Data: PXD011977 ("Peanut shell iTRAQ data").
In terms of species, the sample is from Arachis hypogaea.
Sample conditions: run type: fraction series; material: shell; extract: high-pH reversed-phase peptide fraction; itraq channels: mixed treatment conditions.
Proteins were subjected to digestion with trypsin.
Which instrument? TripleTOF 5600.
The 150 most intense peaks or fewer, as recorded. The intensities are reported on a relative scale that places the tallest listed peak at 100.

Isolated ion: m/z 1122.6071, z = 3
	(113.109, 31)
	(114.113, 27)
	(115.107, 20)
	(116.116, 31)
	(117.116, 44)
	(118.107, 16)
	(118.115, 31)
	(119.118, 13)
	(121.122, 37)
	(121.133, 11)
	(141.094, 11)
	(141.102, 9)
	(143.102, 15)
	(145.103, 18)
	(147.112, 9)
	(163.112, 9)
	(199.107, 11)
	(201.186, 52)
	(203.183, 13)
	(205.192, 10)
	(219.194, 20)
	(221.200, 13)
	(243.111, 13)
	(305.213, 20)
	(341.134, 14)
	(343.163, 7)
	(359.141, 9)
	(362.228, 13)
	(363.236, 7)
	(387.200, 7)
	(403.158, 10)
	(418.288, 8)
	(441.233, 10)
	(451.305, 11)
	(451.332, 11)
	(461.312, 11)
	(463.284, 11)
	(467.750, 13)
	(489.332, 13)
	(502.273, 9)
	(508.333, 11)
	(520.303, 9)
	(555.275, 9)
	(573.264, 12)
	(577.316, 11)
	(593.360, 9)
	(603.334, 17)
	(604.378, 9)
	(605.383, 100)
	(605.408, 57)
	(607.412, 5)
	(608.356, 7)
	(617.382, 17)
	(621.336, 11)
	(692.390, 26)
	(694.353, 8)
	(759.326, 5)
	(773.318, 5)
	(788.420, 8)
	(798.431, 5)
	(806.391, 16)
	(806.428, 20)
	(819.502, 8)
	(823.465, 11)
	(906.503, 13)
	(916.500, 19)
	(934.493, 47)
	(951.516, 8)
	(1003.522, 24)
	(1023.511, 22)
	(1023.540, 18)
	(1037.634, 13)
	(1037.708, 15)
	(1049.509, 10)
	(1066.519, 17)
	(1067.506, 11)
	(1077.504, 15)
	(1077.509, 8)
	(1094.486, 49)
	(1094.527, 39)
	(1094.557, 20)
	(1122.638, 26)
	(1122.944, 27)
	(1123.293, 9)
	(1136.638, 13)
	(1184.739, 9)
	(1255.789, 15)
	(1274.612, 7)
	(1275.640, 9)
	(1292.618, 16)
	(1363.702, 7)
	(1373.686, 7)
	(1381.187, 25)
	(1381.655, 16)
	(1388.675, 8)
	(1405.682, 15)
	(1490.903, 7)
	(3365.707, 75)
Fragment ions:
113.109 reporter
114.113 reporter
115.107 reporter
116.116 reporter
117.116 reporter
118.107 reporter
118.115 reporter
119.118 reporter
121.122 reporter
305.213 cleaved tag
362.228 b1
441.233 int. PTIE
463.284 b2
508.333 y2
520.303 b3
555.275 int. PTIEGG
603.334 b4-H2O
605.383 y3
621.336 b4
692.390 b5
788.420 b6-H2O
806.428 b6
934.493 b7
1037.708 y4
1066.519 a8
1077.504 b8-NH3
1094.527 b8
1136.638 y16++
1184.739 y5
1255.789 y6
1274.612 b10-H2O
1292.618 b10
1381.187 b21++
1388.675 b11-NH3
1405.682 b11
Proposed peptides:
1. (itraq8)-GTGTANQC(cam)PTIEGGVESFAFK(itraq8)PGK(itraq8), 0.99
Modifications: an iTRAQ 8-plex tag on the N-terminus, carbamidomethylation on C8, an iTRAQ 8-plex tag on K21 and an iTRAQ 8-plex tag on K24
Chemical formula: C127[13C]21H237N38[15N]3O45S
Intensity explained: 45%
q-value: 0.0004